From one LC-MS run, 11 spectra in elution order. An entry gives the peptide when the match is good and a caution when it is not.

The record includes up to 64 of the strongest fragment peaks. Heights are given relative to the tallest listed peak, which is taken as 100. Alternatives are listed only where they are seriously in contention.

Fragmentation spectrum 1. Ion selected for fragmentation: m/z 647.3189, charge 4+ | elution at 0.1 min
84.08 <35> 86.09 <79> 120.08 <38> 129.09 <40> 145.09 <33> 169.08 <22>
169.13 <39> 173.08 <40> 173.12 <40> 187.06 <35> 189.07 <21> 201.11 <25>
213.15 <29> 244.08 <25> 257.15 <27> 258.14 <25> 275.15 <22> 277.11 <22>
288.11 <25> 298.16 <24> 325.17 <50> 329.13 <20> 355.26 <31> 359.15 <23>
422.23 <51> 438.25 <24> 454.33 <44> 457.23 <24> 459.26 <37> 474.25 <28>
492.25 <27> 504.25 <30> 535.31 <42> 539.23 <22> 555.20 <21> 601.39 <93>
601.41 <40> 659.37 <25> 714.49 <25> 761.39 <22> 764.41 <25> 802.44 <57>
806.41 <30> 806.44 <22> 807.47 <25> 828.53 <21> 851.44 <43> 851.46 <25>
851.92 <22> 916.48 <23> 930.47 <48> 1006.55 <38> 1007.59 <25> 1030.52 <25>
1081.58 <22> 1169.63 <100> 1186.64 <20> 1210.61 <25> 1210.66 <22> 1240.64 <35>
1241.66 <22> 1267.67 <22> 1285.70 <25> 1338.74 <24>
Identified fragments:
mz,ion
659.37,y5
806.44,y6
1006.55,y8
1169.63,y9
1240.64,y10
288.11,b3
359.15,b4
457.23,y4-NH3
Candidate: TADAAGDGTTTATVLAYSIFK(+57.02)EGLR, long shot; else TADAAGDGTTTATVLAYSIFKE(+57.02)GLR, long shot

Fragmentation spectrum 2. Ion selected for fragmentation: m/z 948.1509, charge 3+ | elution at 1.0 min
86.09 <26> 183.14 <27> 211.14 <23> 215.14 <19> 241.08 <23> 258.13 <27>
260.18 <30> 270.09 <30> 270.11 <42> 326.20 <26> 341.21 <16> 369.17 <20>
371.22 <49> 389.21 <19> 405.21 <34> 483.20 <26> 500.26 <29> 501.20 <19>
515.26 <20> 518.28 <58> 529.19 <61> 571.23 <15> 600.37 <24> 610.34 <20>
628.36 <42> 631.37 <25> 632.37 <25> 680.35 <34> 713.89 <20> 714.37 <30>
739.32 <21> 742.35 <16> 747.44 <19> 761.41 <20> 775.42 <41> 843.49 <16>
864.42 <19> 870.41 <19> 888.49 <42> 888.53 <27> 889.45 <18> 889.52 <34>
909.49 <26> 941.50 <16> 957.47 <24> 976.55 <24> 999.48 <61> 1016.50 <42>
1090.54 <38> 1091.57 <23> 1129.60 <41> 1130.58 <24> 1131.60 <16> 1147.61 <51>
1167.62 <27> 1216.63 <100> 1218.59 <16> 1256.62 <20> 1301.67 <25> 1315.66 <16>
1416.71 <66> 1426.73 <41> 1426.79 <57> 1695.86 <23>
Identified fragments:
mz,ion
518.28,y4
631.37,y5
1129.60,y9
1216.63,y10
1426.79,y12
713.89,y12++
1695.86,y15
628.36,b6
888.53,b8
1147.61,b11
1301.67,b13
1416.71,b14
999.48,y8-NH3
500.26,y8-NH3++
1130.58,b11-NH3
Candidate: KEISGIFLSN(+0.98)GPGDPLSLQQEIEEIK, toss-up

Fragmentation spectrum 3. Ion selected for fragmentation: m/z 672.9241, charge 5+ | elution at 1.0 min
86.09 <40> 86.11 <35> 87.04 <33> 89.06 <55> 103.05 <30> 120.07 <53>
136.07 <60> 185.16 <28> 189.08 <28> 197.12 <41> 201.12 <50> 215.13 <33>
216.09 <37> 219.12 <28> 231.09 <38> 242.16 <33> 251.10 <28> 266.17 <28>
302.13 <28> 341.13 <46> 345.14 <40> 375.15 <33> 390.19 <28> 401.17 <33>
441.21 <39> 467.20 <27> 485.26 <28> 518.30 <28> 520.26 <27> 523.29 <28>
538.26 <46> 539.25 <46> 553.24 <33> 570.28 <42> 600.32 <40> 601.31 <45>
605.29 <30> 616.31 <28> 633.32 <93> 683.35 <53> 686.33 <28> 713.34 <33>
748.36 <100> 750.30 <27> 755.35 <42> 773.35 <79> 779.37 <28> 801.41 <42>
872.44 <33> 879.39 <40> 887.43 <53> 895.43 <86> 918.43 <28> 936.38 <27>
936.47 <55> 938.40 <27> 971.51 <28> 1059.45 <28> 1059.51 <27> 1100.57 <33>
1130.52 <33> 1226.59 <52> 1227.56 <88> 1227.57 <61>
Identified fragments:
mz,ion
518.30,y4
633.32,y5
748.36,y6
895.43,y7
1226.59,y10
686.33,b6
773.35,b7
616.31,y5-NH3
605.29,y10-NH3++
755.35,b7-H2O
918.43,b8-H2O
1059.51,b20-NH3++
Candidate: LKEDAESYLGESVTEAVITVPAYFN(+0.98)DSQRK, toss-up

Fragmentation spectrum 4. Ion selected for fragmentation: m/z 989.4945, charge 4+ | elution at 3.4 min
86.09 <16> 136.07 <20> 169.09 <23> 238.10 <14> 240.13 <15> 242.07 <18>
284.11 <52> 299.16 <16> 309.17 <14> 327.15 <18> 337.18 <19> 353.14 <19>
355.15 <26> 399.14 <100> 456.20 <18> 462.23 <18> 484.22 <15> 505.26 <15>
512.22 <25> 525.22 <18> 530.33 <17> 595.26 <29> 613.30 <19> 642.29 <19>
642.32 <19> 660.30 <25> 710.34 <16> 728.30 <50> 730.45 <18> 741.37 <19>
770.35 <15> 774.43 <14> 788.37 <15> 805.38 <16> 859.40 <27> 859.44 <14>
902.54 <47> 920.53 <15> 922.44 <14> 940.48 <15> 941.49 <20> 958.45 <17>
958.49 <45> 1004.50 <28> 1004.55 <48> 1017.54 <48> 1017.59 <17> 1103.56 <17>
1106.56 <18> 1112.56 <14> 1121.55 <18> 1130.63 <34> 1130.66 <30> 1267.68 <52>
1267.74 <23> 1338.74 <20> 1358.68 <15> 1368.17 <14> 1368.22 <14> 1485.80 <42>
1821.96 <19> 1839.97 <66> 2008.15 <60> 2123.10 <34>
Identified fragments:
mz,ion
530.33,y4
730.45,y6
902.54,y8
1130.66,y10
1267.68,y11
1338.74,y12
1485.80,y13
1004.55,y19++
2123.10,y20
1112.56,y21++
1368.22,y26++
660.30,b7
788.37,b8
859.40,b9
958.49,b10
1121.55,b11
1821.96,y17-H2O
1839.97,y35-NH3++
456.20,b5-H2O
642.32,b7-H2O
770.35,b8-H2O
940.48,b10-H2O
1103.56,b11-H2O
462.23,int(QAVY)
Candidate: N(+0.98)GSITSVQAVYVPADDLTDPAPASVFAHLDATTVLNRK, very likely
Precursor mass error: -13.2 ppm; Backbone bonds with an ion: 16 of 37; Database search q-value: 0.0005

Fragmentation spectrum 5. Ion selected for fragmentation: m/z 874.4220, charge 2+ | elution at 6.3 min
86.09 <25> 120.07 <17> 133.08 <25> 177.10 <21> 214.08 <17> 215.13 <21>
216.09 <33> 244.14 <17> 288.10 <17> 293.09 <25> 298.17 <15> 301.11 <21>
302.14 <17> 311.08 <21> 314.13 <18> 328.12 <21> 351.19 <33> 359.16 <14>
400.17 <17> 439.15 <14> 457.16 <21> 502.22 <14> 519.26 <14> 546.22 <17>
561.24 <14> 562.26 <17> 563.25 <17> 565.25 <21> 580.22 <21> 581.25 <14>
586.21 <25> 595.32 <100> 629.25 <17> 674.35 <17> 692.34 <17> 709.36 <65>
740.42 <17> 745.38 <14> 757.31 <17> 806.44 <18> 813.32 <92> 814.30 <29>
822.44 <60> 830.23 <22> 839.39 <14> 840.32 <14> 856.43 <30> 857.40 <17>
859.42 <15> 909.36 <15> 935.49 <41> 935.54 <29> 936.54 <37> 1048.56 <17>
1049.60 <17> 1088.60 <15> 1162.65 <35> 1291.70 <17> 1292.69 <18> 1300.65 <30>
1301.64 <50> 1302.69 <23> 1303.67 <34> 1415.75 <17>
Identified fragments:
mz,ion
595.32,y5
709.36,y6
822.44,y7
935.54,y8
1162.65,y10
1291.70,y11
745.38,y13++
457.16,b5
586.21,b6
813.32,b8
692.34,y6-NH3
328.12,b4-H2O
439.15,b5-H2O
86.09,immonium L/I
Candidate: GNSSQ(-17.03)ENLIINPFGFK, long shot; else GN(-17.03)SSQENLIINPFGFK, long shot

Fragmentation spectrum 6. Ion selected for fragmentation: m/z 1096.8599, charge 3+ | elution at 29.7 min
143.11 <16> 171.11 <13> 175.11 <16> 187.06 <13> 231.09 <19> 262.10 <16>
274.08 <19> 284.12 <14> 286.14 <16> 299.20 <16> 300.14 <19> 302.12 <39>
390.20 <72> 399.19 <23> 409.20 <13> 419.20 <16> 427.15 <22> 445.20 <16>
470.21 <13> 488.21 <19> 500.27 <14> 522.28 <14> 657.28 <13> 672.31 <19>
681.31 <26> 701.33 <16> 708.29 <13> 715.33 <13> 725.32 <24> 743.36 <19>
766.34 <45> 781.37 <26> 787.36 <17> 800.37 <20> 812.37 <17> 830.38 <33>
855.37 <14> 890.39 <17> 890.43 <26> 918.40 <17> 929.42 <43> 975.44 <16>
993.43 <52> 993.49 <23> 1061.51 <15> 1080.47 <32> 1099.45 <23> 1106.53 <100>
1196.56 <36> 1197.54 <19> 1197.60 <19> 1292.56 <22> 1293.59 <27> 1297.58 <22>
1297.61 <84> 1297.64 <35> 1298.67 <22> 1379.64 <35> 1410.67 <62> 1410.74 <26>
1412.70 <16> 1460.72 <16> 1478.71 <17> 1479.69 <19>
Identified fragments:
mz,ion
766.34,y6
929.42,y7
1196.56,y10
1297.61,y11
171.11,b1
743.36,b6
830.38,b7
993.43,b8
1106.53,b9
1379.64,b12
1478.71,b13
890.43,b16++
488.21,y4-NH3
1080.47,y9-NH3
812.37,b7-H2O
975.44,b8-H2O
681.31,b12-H2O++
781.37,b14-H2O++
Candidate: (+57.02)-LKEDAESYLGESVTEAVITVPAYFNDSQR, long shot

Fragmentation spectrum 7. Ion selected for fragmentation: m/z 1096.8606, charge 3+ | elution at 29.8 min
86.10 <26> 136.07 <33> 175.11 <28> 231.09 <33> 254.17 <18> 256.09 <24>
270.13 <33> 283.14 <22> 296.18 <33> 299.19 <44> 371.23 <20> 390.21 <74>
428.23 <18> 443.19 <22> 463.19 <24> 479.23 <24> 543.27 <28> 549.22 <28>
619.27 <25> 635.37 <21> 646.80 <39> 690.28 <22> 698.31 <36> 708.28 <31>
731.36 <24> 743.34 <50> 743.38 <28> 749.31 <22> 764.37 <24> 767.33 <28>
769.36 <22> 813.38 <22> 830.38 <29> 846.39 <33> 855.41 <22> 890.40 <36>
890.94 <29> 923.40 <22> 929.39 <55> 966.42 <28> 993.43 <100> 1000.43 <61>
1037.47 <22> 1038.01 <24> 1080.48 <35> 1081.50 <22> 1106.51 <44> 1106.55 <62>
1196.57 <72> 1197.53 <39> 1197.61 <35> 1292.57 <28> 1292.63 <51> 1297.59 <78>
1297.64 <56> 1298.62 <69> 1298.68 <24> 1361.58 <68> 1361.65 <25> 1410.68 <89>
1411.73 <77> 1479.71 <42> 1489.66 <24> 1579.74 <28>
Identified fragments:
mz,ion
390.21,y3
619.27,y5
929.39,y7
1000.43,y8
1196.57,y10
1297.64,y11
1410.68,y12
855.41,y15++
543.27,b4
743.34,b6
830.38,b7
993.43,b8
1106.55,b9
1292.57,b11
646.80,b11++
1579.74,b14
890.40,b16++
749.31,y6-NH3
1080.48,y9-NH3
813.38,b7-NH3
1361.65,b12-H2O
846.39,b15-NH3++
1038.01,b19-H2O++
479.23,int(PAYF)
86.10,immonium L/I
Candidate: (+57.02)-LKEDAESYLGESVTEAVITVPAYFNDSQR, long shot; else LKED(+57.02)AESYLGESVTEAVITVPAYFNDSQR, long shot

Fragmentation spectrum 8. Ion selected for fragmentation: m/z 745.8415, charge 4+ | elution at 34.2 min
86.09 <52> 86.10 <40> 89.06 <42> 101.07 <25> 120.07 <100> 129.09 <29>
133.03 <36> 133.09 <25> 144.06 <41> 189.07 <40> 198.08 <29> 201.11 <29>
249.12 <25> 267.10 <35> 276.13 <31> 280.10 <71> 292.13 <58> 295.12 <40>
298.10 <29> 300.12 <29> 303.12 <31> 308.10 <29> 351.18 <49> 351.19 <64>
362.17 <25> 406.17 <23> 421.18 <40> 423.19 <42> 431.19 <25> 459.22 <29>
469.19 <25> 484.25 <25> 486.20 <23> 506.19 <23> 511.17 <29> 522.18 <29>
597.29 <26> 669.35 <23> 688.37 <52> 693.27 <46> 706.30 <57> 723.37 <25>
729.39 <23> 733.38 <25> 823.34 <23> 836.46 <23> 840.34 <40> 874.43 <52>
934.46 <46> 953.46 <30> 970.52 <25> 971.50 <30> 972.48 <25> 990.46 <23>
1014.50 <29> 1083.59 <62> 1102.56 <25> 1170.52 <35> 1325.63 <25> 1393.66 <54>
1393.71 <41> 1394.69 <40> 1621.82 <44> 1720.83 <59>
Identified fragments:
mz,ion
688.37,y6
874.43,y8
1102.56,y10
1393.71,y12
1621.82,y14
1720.83,y15
934.46,y16++
1014.50,y17++
1325.63,y22++
693.27,b7
840.34,b8
Candidate: DTGGSQFFLC(+57.02)FVDLPH(+57.02)LDGEHTVFGK, long shot

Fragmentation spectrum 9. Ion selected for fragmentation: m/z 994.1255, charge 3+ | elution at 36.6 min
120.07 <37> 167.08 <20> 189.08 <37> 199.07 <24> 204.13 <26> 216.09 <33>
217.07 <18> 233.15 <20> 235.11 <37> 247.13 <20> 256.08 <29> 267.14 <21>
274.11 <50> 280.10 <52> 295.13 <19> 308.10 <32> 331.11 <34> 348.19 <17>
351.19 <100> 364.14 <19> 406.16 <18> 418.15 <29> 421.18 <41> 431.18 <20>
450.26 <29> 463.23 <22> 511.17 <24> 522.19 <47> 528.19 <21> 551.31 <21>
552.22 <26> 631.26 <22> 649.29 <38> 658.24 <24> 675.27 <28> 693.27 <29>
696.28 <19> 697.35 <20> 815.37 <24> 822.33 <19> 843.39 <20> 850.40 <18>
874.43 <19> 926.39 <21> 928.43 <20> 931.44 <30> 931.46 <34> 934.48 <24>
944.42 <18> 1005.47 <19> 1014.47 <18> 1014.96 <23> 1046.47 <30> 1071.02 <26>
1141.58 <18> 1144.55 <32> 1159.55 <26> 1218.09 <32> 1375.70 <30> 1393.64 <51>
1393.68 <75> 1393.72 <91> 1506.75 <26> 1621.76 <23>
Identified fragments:
mz,ion
450.26,y4
551.31,y5
874.43,y7
931.46,y8
1046.47,y9
1159.55,y10
1393.68,y12
697.35,y12++
1506.75,y13
1621.76,y14
934.48,y16++
1014.47,y17++
1071.02,y18++
1144.55,y19++
1218.09,y20++
274.11,b3
418.15,b5
693.27,b7
1141.58,y10-H2O
1375.70,y12-H2O
1005.47,y17-H2O++
199.07,b2-H2O
528.19,b6-H2O
675.27,b7-H2O
822.33,b8-H2O
348.19,int(TVF)
463.23,int(DLPH)
649.29,int(PHLDGE)
Candidate: DTGGSQFFLC(+57.02)FVDLPHLDGEH(+57.02)TVFGK, toss-up; else DTGGSQFFLC(+57.02)FVDLPHLDGE(+57.02)HTVFGK, long shot; else DTGGSQFFLC(+57.02)FVDLPHLD(+57.02)GEHTVFGK, long shot

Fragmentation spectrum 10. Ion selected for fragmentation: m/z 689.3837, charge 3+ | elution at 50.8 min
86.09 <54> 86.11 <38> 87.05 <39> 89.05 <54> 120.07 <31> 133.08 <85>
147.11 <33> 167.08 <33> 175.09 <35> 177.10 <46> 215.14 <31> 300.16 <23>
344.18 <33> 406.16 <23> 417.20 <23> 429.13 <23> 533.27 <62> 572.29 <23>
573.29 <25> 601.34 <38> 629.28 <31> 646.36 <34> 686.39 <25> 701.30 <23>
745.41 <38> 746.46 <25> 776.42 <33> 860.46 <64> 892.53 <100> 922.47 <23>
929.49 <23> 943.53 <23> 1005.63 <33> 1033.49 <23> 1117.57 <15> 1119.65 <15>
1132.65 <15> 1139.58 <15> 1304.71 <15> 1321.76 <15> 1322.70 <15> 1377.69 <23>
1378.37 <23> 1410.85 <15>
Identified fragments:
mz,ion
147.11,y1
892.53,y8
1005.63,y9
1119.65,y10
1321.76,y12
533.27,b5
646.36,b6
860.46,b8
1304.71,y12-NH3
929.49,b9-H2O
Candidate: (+57.02)-HGPIALVDSNLFTIALLSK, long shot

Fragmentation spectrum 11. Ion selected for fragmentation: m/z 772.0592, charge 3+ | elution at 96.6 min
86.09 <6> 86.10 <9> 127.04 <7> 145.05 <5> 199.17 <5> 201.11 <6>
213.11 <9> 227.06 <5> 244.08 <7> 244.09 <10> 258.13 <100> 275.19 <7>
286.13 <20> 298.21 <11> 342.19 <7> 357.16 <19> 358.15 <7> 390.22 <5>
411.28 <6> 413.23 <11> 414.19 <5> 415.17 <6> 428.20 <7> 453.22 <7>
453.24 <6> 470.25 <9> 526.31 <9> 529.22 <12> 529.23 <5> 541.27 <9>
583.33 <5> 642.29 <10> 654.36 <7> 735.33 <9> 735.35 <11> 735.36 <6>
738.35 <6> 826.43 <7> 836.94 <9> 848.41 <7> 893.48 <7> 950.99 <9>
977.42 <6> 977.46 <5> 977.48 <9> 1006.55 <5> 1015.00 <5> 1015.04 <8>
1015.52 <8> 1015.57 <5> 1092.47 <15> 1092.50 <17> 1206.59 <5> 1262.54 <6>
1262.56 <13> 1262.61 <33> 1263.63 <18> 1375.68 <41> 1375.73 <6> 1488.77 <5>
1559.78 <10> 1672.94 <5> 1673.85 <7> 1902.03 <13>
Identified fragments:
mz,ion
735.35,y6
977.48,y8
1092.50,y9
1262.61,y11
1375.68,y12
1488.77,y13
1559.78,y14
836.94,y15++
893.48,y16++
950.99,y17++
1015.04,y18++
529.23,b4
826.43,b7
738.35,b6-NH3
86.10,immonium L/I
Candidate: (+57.02)-DLQDIIAILGLDELSEEDKK, toss-up; else D(+57.02)LQDIIAILGLDELSEEDKK, long shot

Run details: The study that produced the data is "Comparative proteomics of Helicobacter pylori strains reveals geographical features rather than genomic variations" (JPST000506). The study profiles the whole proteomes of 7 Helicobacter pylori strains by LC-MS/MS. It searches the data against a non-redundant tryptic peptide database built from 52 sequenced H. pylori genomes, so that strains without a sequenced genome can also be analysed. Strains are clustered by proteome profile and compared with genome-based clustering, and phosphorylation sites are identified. Experimental condition: organism: Helicobacter pylori. Digestion was done with trypsin.